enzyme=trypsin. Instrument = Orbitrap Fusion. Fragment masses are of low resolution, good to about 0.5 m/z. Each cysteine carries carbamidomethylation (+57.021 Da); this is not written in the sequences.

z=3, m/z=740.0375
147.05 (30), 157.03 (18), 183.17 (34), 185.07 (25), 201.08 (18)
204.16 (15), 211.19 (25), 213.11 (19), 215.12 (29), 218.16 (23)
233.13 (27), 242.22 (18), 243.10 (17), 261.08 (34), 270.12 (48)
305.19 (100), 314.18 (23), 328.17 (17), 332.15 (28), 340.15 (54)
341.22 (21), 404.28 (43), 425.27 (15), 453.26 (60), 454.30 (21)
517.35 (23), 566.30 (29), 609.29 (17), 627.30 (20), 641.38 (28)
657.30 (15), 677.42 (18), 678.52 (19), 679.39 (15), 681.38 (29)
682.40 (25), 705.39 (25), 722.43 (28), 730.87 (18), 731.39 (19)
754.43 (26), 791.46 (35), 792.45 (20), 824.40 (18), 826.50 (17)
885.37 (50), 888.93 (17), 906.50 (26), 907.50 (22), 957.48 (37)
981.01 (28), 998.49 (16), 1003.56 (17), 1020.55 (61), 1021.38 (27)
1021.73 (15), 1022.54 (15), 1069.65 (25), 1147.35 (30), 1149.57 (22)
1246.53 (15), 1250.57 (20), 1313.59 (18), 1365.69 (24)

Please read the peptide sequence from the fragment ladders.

Precursor neutral mass is 2217.091 Da (m/z 740.0375, charge state 3+).

y ladder from the C-terminus, baseline water + proton = 19.018:
y2 218.16: +199.14 = a gap that fits A + K/Q (order open)
y3 305.19: +87.03 = S
y4 404.28: +99.09 = V
y5 517.35: +113.07 = L/I
y6 677.42: +160.07 = C(+57.02)
y7 791.46: +114.04 = N
y8 906.50: +115.04 = D
y9 1020.55: +114.05 = N
y10 1149.57: +129.02 = E
y11 1250.57: +101.00 = T
y12 1365.69: +115.12 = D
Final y -> MH+: 852.41 = a gap (residues unknown)

For the b series, read from the N-terminus and start from a proton (1.007):
b? 627.30: +626.29 = a gap (residues unknown)
b? 1069.65: +442.35 = a gap (residues unknown)

The complement of y 1365.69 lies 226.12 from b 627.30: a gap that fits E + P, or L/I + L/I (order open)

These singly charged ions give only part of the sequence: {626.29}{226.12}DTENDNCLVS{199.14}. I and L are not distinguished.

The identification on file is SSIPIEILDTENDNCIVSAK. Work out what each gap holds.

- SSIPIE: calculated 626.328, observed 626.29
- IL: calculated 226.168, observed 226.12
- AK: calculated 199.132, observed 199.14
Peptide mass: 2217.083 Da (calculated).

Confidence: 99%
Peak annotations: y2+ = 218.16; y3+ = 305.19; y4+ = 404.28; y5+ = 517.35; y6+ = 677.42; y7+ = 791.46; y8+ = 906.50; y9+ = 1020.55; y10+ = 1149.57; y11+ = 1250.57; y12+ = 1365.69; b6+ = 627.30; b10+ = 1069.65; b17++ = 957.48; y10-H2O++ = 566.30; y13-H2O++ = 730.87; b2-H2O+ = 157.03; b3-H2O+ = 270.12; b6-H2O+ = 609.29; b7-H2O+ = 722.43; b13-H2O++ = 705.39; y1+ or a2+ = 147.05; y7+ M+1 = 792.45; y9+ M+1 = 1021.38